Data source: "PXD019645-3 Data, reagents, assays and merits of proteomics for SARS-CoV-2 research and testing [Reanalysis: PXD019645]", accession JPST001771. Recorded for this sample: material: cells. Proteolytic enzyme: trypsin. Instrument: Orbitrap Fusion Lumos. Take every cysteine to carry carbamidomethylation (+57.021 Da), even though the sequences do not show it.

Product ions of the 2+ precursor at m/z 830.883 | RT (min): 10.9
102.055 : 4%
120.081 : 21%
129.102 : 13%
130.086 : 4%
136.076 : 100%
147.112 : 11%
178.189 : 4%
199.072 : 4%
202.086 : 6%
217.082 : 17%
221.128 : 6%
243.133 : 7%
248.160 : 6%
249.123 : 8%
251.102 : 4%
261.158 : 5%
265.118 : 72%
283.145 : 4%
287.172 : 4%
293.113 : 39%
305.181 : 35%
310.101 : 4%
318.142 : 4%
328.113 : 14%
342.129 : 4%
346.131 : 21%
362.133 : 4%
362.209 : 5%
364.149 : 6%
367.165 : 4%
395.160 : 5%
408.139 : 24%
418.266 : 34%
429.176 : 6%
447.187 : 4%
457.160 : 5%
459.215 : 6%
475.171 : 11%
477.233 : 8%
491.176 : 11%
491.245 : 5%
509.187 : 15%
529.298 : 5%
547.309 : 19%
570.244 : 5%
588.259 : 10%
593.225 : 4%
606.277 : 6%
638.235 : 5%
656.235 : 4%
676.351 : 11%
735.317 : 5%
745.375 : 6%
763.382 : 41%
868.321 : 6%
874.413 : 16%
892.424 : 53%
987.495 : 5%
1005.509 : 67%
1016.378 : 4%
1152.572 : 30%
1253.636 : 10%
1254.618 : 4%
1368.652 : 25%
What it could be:
  YEDTFLESEEIGTK | 0.99
Modified residues: none
Calculated monoisotopic mass: 1659.7516 Da
Backbone bonds with an ion: 12 of 13
Neutral mass: 1659.751 Da
Order not shown by the fragments: Y1-E2
Assigned peaks:
102.055,Imm-E
120.081,Imm-F
129.102,y1-H2O
130.086,y1-NH3
136.076,Imm-Y
147.112,y1
199.072,DT-H2O internal
217.082,DT internal
221.128,TF-CO internal
243.133,LE internal
248.160,y2
249.123,TF internal
261.158,FL internal
265.118,a2
287.172,y3-H2O
293.113,b2
305.181,y3
362.209,TFL internal
364.149,DTF internal
408.139,b3
418.266,y4
477.233,DTFL internal
491.176,b4-H2O
509.187,b4
529.298,y5-H2O
547.309,y5
676.351,y6
745.375,y7-H2O
763.382,y7
874.413,y8-H2O
892.424,y8
987.495,y9-H2O
1005.509,y9
1152.572,y10
1368.652,y12